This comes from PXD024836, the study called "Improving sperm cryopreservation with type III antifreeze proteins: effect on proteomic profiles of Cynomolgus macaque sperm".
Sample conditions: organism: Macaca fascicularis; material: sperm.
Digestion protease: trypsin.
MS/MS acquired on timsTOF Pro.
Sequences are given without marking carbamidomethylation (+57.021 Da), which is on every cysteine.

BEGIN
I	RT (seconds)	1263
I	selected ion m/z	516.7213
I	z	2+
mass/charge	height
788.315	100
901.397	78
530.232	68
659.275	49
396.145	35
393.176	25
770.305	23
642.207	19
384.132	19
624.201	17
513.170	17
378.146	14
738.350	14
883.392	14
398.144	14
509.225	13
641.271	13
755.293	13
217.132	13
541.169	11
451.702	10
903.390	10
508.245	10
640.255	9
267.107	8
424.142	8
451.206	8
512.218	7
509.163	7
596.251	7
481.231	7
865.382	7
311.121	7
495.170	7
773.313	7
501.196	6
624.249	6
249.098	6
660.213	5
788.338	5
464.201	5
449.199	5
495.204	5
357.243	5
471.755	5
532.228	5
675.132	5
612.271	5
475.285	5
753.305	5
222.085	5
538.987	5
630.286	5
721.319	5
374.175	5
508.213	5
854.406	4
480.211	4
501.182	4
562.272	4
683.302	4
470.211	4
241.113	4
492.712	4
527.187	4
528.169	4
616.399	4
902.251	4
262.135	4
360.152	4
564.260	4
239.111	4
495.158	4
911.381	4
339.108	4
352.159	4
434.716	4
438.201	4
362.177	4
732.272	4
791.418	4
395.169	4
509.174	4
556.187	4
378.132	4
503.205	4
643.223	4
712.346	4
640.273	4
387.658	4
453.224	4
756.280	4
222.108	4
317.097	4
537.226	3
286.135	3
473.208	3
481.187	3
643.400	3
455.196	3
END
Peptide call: MLEEHMDK
Est. probability: 99%
Modified residues: none; Formula: C42H69N11O15S2; Error: -13.1 ppm; Bonds covered: 6 of 7; Order not shown by the fragments: D7-K8
Assigned peaks: y2 at 262.14, y3 at 393.18, y4 at 530.23, y5 at 659.28, y6 at 788.32, y7 at 901.40, y7^2 at 451.21, b3 at 374.18, b4 at 503.21, b5 at 640.27, y4-H2O at 512.22, y5-H2O at 641.27, y6-H2O at 770.31, y7-H2O at 883.39, b6-H2O at 753.31, a2 at 217.13, a5 at 612.27, p-NH3^2 at 508.21, EH-CO internal at 239.11, EH-H2O internal at 249.10, EH internal at 267.11, HMD internal at 384.13, EEH internal at 396.15, EHM internal at 398.14, EHMD internal at 513.17, EEHM internal at 527.19